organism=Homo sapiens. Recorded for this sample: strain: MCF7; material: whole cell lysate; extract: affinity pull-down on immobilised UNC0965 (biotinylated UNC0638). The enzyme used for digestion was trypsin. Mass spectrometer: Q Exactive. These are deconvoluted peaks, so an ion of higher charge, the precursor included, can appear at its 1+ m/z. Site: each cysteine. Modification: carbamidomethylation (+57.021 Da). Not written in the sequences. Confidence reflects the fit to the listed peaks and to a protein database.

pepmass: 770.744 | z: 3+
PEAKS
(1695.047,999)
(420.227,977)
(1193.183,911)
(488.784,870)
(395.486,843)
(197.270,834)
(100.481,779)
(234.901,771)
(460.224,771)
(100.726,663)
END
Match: ILAVNNDVVEHEDYAVVVRR
ID confidence: possible, 60%
Alternative assignments: other (possible, 40%)
Precursor neutral mass: 2309.210 Da
Ions assigned: none made